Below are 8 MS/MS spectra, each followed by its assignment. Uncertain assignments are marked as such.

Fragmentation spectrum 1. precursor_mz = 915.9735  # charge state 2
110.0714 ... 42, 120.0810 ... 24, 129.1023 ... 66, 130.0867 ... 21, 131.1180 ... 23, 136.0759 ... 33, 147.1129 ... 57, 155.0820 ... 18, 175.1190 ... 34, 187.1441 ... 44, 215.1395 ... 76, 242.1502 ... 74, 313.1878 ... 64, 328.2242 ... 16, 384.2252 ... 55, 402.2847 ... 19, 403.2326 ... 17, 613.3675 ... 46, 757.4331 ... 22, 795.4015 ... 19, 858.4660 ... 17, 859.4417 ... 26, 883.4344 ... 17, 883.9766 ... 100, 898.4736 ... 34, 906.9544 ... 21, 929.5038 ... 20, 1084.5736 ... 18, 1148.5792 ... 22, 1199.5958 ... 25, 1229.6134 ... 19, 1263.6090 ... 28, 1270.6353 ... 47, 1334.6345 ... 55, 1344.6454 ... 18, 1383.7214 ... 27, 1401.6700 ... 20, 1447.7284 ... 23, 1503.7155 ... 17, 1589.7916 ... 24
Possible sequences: {"LQAAIADAEQRGEM(+15.99)ALK": "99%"}
Peak labels:
110.0714 ... 42 ?, 120.0810 ... 24 ?, 129.1023 ... 66 y1-H2O, 130.0867 ... 21 y1-NH3, 131.1180 ... 23 ?, 136.0759 ... 33 ?, 147.1129 ... 57 y1, 155.0820 ... 18 ?, 175.1190 ... 34 ?, 187.1441 ... 44 ?, 215.1395 ... 76 ?, 242.1502 ... 74 b2, 313.1878 ... 64 b3, 328.2242 ... 16 ?, 384.2252 ... 55 b4, 402.2847 ... 19 ?, 403.2326 ... 17 ?, 613.3675 ... 46 ?, 757.4331 ... 22 ?, 795.4015 ... 19 y15(2+), 858.4660 ... 17 ?, 859.4417 ... 26 y16(2+), 883.4344 ... 17 b9, 883.9766 ... 100 precursor-CH4SO(2+), 898.4736 ... 34 ?, 906.9544 ... 21 precursor-H2O(2+), 929.5038 ... 20 ?, 1084.5736 ... 18 y10-CH4SO, 1148.5792 ... 22 y10, 1199.5958 ... 25 y11-CH4SO, 1229.6134 ... 19 ?, 1263.6090 ... 28 y11, 1270.6353 ... 47 y12-CH4SO, 1334.6345 ... 55 y12, 1344.6454 ... 18 ?, 1383.7214 ... 27 y13-CH4SO, 1401.6700 ... 20 ?, 1447.7284 ... 23 y13, 1503.7155 ... 17 ?, 1589.7916 ... 24 y15

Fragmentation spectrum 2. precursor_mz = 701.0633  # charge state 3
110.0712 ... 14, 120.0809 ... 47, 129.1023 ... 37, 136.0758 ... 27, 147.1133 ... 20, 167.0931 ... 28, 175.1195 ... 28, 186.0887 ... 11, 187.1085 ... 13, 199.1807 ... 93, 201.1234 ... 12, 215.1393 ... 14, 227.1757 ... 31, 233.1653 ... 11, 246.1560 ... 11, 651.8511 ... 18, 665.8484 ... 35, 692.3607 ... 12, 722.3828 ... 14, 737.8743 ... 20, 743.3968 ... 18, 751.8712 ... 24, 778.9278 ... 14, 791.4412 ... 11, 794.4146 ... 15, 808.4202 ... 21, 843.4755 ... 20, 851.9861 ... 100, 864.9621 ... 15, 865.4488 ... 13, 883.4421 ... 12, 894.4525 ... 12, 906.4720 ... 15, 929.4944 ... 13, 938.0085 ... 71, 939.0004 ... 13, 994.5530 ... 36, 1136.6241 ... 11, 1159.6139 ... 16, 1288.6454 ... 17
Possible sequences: {"ILGDPEALRDLLNNH(+57.02)ILK": "30%", "anything else": "70%"}
Peak labels:
110.0712 ... 14 imm(H), 120.0809 ... 47 ?, 129.1023 ... 37 y1-H2O, 136.0758 ... 27 ?, 147.1133 ... 20 y1, 167.0931 ... 28 ?, 175.1195 ... 28 ?, 186.0887 ... 11 ?, 187.1085 ... 13 ?, 199.1807 ... 93 a2, 201.1234 ... 12 ?, 215.1393 ... 14 ?, 227.1757 ... 31 b2, 233.1653 ... 11 ?, 246.1560 ... 11 ?, 651.8511 ... 18 ?, 665.8484 ... 35 ?, 692.3607 ... 12 ?, 722.3828 ... 14 ?, 737.8743 ... 20 ?, 743.3968 ... 18 ?, 751.8712 ... 24 ?, 778.9278 ... 14 ?, 791.4412 ... 11 ?, 794.4146 ... 15 ?, 808.4202 ... 21 ?, 843.4755 ... 20 y14-NH3(2+), 851.9861 ... 100 y14(2+), 864.9621 ... 15 b15(2+), 865.4488 ... 13 ?, 883.4421 ... 12 ?, 894.4525 ... 12 ?, 906.4720 ... 15 ?, 929.4944 ... 13 y16-NH3(2+), 938.0085 ... 71 y16(2+), 939.0004 ... 13 ?, 994.5530 ... 36 y17(2+), 1136.6241 ... 11 ?, 1159.6139 ... 16 ?, 1288.6454 ... 17 ?

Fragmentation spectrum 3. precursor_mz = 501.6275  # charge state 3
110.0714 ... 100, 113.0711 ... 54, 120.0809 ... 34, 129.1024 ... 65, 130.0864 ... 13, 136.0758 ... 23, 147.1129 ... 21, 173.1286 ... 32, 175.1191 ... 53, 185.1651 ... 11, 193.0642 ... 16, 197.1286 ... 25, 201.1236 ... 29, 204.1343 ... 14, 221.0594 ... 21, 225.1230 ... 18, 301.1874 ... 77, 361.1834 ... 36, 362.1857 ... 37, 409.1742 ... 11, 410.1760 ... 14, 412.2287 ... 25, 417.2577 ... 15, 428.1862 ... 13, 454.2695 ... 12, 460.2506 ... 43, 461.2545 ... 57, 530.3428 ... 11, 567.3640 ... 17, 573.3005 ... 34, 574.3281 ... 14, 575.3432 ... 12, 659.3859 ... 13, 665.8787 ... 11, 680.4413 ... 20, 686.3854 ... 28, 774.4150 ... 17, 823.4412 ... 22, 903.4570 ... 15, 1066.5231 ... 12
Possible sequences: {"SLT(-18.01)GILIHIGSQPGK": "80%", "anything else": "20%"}
Peak labels:
110.0714 ... 100 imm(H), 113.0711 ... 54 ?, 120.0809 ... 34 ?, 129.1024 ... 65 y1-H2O, 130.0864 ... 13 y1-NH3, 136.0758 ... 23 ?, 147.1129 ... 21 y1, 173.1286 ... 32 a2, 175.1191 ... 53 ?, 185.1651 ... 11 ?, 193.0642 ... 16 ?, 197.1286 ... 25 internal LT(-18.01), 201.1236 ... 29 b2, 204.1343 ... 14 y2, 221.0594 ... 21 ?, 225.1230 ... 18 ?, 301.1874 ... 77 y3, 361.1834 ... 36 ?, 362.1857 ... 37 ?, 409.1742 ... 11 ?, 410.1760 ... 14 ?, 412.2287 ... 25 y8(2+), 417.2577 ... 15 ?, 428.1862 ... 13 ?, 454.2695 ... 12 b5, 460.2506 ... 43 y9-NH3(2+), 461.2545 ... 57 ?, 530.3428 ... 11 ?, 567.3640 ... 17 ?, 573.3005 ... 34 y6, 574.3281 ... 14 ?, 575.3432 ... 12 ?, 659.3859 ... 13 ?, 665.8787 ... 11 ?, 680.4413 ... 20 b7, 686.3854 ... 28 y7, 774.4150 ... 17 ?, 823.4412 ... 22 y8, 903.4570 ... 15 ?, 1066.5231 ... 12 ?

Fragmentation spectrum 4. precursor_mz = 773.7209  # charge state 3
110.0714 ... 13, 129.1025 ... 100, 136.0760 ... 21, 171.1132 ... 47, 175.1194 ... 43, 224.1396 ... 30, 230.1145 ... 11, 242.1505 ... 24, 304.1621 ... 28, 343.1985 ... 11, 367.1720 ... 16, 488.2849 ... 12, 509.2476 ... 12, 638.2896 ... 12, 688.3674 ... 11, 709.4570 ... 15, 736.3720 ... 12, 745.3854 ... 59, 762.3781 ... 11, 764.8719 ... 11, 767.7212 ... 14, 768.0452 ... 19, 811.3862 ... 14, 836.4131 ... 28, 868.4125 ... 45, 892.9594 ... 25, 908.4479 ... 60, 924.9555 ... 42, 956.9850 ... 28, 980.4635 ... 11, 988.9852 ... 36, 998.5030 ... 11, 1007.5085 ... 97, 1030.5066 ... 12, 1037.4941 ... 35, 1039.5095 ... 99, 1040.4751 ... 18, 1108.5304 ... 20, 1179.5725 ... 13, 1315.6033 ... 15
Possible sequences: {"(+42.01)-AKTQINSQLRPMM(+15.99)SELEER": "20%", "(+42.01)-AKTQINSQLRPM(+15.99)MSELEER": "20%", "anything else": "60%"}
Peak labels, taking the likeliest candidate:
110.0714 ... 13 ?, 129.1025 ... 100 ?, 136.0760 ... 21 ?, 171.1132 ... 47 ?, 175.1194 ... 43 y1, 224.1396 ... 30 b2-H2O, 230.1145 ... 11 ?, 242.1505 ... 24 b2, 304.1621 ... 28 y2, 343.1985 ... 11 b3, 367.1720 ... 16 ?, 488.2849 ... 12 ?, 509.2476 ... 12 ?, 638.2896 ... 12 y10-H2O(2+), 688.3674 ... 11 ?, 709.4570 ... 15 ?, 736.3720 ... 12 ?, 745.3854 ... 59 ?, 762.3781 ... 11 ?, 764.8719 ... 11 ?, 767.7212 ... 14 precursor-H2O(3+), 768.0452 ... 19 precursor-NH3(3+), 811.3862 ... 14 y13(2+), 836.4131 ... 28 y14-CH4SO(2+), 868.4125 ... 45 y14(2+), 892.9594 ... 25 y15-CH4SO(2+), 908.4479 ... 60 ?, 924.9555 ... 42 y15(2+), 956.9850 ... 28 y16-CH4SO(2+), 980.4635 ... 11 y16-NH3(2+), 988.9852 ... 36 y16(2+), 998.5030 ... 11 ?, 1007.5085 ... 97 y17-CH4SO(2+), 1030.5066 ... 12 y17-H2O(2+), 1037.4941 ... 35 ?, 1039.5095 ... 99 y17(2+), 1040.4751 ... 18 ?, 1108.5304 ... 20 ?, 1179.5725 ... 13 ?, 1315.6033 ... 15 ?

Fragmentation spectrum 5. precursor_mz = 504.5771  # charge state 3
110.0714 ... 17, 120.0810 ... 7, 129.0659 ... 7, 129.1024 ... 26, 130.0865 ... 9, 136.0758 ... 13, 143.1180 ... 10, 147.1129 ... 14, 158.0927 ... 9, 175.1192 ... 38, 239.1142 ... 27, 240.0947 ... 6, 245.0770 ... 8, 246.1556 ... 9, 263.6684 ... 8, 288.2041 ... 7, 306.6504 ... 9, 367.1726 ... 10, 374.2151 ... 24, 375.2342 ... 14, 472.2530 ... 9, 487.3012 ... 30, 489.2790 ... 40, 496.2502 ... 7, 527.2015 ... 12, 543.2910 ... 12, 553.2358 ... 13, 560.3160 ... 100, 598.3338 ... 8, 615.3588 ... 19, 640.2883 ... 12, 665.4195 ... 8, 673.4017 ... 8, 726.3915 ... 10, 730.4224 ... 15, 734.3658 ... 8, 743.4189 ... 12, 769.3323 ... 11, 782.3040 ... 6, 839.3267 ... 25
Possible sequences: {"THQGENN(+0.98)GLANSIR": "85%", "THQGEN(+0.98)NGLANSIR": "10%"}
Peak labels, taking the likeliest candidate:
110.0714 ... 17 imm(H), 120.0810 ... 7 ?, 129.0659 ... 7 ?, 129.1024 ... 26 ?, 130.0865 ... 9 ?, 136.0758 ... 13 ?, 143.1180 ... 10 ?, 147.1129 ... 14 ?, 158.0927 ... 9 y1-NH3, 175.1192 ... 38 y1, 239.1142 ... 27 b2, 240.0947 ... 6 ?, 245.0770 ... 8 ?, 246.1556 ... 9 ?, 263.6684 ... 8 ?, 288.2041 ... 7 y2, 306.6504 ... 9 ?, 367.1726 ... 10 b3, 374.2151 ... 24 ?, 375.2342 ... 14 y3, 472.2530 ... 9 y4-NH3, 487.3012 ... 30 ?, 489.2790 ... 40 y4, 496.2502 ... 7 ?, 527.2015 ... 12 ?, 543.2910 ... 12 y5-NH3, 553.2358 ... 13 b5, 560.3160 ... 100 y5, 598.3338 ... 8 ?, 615.3588 ... 19 ?, 640.2883 ... 12 ?, 665.4195 ... 8 ?, 673.4017 ... 8 y6, 726.3915 ... 10 ?, 730.4224 ... 15 y7, 734.3658 ... 8 ?, 743.4189 ... 12 ?, 769.3323 ... 11 ?, 782.3040 ... 6 b7, 839.3267 ... 25 b8

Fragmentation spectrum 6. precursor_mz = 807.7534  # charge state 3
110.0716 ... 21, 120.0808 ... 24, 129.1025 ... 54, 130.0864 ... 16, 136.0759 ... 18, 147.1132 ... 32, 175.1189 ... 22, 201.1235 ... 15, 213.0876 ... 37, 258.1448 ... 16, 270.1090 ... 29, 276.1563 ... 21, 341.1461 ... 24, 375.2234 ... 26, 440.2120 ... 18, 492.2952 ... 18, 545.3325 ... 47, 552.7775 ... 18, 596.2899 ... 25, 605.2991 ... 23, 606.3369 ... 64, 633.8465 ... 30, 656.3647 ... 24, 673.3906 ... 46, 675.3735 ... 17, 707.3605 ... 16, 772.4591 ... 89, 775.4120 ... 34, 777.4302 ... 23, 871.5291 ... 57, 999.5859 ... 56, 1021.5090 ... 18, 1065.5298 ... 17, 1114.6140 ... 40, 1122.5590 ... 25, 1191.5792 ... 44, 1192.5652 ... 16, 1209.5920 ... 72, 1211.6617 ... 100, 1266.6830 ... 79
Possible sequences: not identified

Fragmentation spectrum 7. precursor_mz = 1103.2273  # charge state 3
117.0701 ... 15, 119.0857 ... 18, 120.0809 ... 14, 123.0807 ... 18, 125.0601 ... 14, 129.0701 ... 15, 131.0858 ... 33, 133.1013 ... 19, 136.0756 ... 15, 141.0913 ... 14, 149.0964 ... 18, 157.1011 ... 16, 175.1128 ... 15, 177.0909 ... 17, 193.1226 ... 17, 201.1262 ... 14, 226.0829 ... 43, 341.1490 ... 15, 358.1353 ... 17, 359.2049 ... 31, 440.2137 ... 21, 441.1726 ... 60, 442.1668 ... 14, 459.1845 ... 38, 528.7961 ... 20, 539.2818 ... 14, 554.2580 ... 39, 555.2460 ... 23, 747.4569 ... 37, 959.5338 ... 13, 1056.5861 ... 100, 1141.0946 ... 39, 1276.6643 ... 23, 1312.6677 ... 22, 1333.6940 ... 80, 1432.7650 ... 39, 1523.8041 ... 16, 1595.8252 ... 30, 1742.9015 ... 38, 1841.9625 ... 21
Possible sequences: {"(+42.01)-NSNTLLNLDPENVVFYVGGYPPDFKLPSR": "40%", "anything else": "60%"}
Peak labels:
117.0701 ... 15 ?, 119.0857 ... 18 ?, 120.0809 ... 14 imm(F), 123.0807 ... 18 ?, 125.0601 ... 14 ?, 129.0701 ... 15 ?, 131.0858 ... 33 ?, 133.1013 ... 19 ?, 136.0756 ... 15 imm(Y), 141.0913 ... 14 ?, 149.0964 ... 18 ?, 157.1011 ... 16 ?, 175.1128 ... 15 ?, 177.0909 ... 17 ?, 193.1226 ... 17 ?, 201.1262 ... 14 ?, 226.0829 ... 43 b2-H2O, 341.1490 ... 15 internal PEN, 358.1353 ... 17 b3, 359.2049 ... 31 y3, 440.2137 ... 21 internal NLDP, 441.1726 ... 60 b4-H2O, 442.1668 ... 14 ?, 459.1845 ... 38 b4, 528.7961 ... 20 y9(2+), 539.2818 ... 14 internal PENVV, 554.2580 ... 39 b5-H2O, 555.2460 ... 23 b5-NH3, 747.4569 ... 37 y6, 959.5338 ... 13 y8, 1056.5861 ... 100 y9, 1141.0946 ... 39 y20(2+), 1276.6643 ... 23 y11, 1312.6677 ... 22 ?, 1333.6940 ... 80 y12, 1432.7650 ... 39 y13, 1523.8041 ... 16 y27-H2O(2+), 1595.8252 ... 30 y14, 1742.9015 ... 38 y15, 1841.9625 ... 21 y16

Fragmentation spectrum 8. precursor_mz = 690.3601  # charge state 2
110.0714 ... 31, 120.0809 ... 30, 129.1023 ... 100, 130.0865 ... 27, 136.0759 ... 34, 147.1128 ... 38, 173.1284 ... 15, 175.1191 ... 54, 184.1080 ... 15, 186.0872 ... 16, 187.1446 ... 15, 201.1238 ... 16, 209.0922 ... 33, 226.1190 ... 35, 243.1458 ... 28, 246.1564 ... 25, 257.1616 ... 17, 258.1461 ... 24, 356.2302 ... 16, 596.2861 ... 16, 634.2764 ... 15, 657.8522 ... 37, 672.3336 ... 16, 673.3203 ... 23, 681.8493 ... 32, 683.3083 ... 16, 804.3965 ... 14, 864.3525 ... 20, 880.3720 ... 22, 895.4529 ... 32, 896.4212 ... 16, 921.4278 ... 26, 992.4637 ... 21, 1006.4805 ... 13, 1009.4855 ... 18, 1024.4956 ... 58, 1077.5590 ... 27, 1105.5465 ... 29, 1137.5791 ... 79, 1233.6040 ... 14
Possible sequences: {"NKLEGLEDALQK + a sodium ion in place of a proton (+21.982 Da) (site open)": "90%"}
Peak labels:
110.0714 ... 31 ?, 120.0809 ... 30 ?, 129.1023 ... 100 y1-H2O, 130.0865 ... 27 y1-NH3, 136.0759 ... 34 ?, 147.1128 ... 38 y1, 173.1284 ... 15 ?, 175.1191 ... 54 ?, 184.1080 ... 15 ?, 186.0872 ... 16 ?, 187.1446 ... 15 ?, 201.1238 ... 16 ?, 209.0922 ... 33 ?, 226.1190 ... 35 b2-NH3, 243.1458 ... 28 b2, 246.1564 ... 25 ?, 257.1616 ... 17 y2-H2O, 258.1461 ... 24 y2-NH3, 356.2302 ... 16 b3, 596.2861 ... 16 ?, 634.2764 ... 15 ?, 657.8522 ... 37 ?, 672.3336 ... 16 ?, 673.3203 ... 23 ?, 681.8493 ... 32 precursor-NH3(2+), 683.3083 ... 16 ?, 804.3965 ... 14 ?, 864.3525 ... 20 ?, 880.3720 ... 22 ?, 895.4529 ... 32 y8, 896.4212 ... 16 ?, 921.4278 ... 26 b8, 992.4637 ... 21 b9, 1006.4805 ... 13 y9-H2O, 1009.4855 ... 18 ?, 1024.4956 ... 58 y9, 1077.5590 ... 27 a10, 1105.5465 ... 29 b10, 1137.5791 ... 79 y10, 1233.6040 ... 14 b11

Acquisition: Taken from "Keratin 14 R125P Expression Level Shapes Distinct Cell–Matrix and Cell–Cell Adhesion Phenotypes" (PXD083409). The sample material stems from Homo sapiens. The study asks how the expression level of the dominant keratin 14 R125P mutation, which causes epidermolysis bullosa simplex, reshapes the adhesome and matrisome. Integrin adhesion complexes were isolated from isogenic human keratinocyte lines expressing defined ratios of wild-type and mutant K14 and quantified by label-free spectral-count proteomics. The protease used was trypsin. The data come from Q Exactive HF.